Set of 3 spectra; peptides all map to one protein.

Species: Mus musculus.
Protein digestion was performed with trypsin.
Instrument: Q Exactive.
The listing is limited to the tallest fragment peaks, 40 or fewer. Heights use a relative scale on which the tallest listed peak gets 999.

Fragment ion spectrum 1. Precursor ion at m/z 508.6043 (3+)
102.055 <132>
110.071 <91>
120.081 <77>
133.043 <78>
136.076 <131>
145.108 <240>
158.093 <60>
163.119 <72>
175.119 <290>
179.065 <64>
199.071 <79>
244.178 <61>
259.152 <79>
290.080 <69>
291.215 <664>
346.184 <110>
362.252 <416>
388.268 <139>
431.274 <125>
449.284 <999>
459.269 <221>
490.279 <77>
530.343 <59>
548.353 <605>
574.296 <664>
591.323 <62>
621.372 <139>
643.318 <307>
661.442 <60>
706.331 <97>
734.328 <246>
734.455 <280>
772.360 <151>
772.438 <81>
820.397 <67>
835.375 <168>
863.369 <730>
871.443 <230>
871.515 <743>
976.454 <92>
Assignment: [+144.1021]-NSLDC[+57.0215]EIVSAK[+144.1021]
Conf.: 99%
Interpreted peaks:
- E immonium, 102.055
- C(cam) immonium, 133.043
- intact tag, 145.108
- b1, 259.152
- internal C[+57.0215]E, 290.080
- y1, 291.215
- b2, 346.184
- y2, 362.252
- a3, 431.274
- y3, 449.284
- b3, 459.269
- y4-H2O, 530.343
- y4, 548.353
- b4, 574.296
- y5, 661.442
- a5, 706.331
- b5, 734.328
- a6, 835.375
- b6, 863.369
- b7, 976.454

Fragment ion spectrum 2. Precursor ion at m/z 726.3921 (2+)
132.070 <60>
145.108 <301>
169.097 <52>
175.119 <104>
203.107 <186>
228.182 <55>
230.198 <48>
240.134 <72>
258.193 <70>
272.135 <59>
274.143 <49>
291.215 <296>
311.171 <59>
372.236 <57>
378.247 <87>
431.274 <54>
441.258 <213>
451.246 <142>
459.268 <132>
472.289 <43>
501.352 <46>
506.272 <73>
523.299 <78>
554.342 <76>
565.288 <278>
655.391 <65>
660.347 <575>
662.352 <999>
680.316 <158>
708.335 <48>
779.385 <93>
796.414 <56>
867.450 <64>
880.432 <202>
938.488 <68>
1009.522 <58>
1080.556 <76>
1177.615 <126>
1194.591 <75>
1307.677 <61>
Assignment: [+144.1021]-INSITVDNC[+57.0215]K[+144.1021]
Conf.: 99%
Interpreted peaks:
- intact tag, 145.108
- a1, 230.198
- b1, 258.193
- y1, 291.215
- b2, 372.236
- a3, 431.274
- b3-H2O, 441.258
- y2, 451.246
- b3, 459.268
- b4-H2O, 554.342
- y3, 565.288
- b5-H2O, 655.391
- y4, 680.316
- y5, 779.385
- y6, 880.432
- y8, 1080.556
- y9, 1194.591

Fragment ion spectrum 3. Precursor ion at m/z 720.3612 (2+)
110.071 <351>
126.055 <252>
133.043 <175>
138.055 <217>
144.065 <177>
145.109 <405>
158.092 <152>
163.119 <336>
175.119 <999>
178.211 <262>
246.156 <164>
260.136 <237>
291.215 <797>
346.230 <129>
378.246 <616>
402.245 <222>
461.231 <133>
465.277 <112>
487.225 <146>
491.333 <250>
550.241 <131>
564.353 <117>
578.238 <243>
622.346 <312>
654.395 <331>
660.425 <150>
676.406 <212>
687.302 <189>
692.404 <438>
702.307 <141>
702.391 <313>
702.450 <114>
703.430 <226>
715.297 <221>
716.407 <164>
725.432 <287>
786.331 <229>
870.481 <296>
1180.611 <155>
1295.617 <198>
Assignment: [+144.1021]-TDGC[+57.0215]HAYLSK[+144.1021]
Conf.: 99%
Interpreted peaks:
- H immonium, 110.071
- C(cam) immonium, 133.043
- intact tag, 145.109
- b1, 246.156
- y1, 291.215
- y2, 378.246
- y3, 491.333
- a4, 550.241
- b4, 578.238
- y4, 654.395
- a5, 687.302
- b5, 715.297
- y5, 725.432
- b6, 786.331

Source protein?
Adenylyl cyclase-associated protein 1 (Cap1, P40124).

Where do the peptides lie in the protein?
INSITVDNCK (366-375), TDGCHAYLSK (412-421), NSLDCEIVSAK (422-432).

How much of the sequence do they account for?
In residues: 31 of 474, or 7%.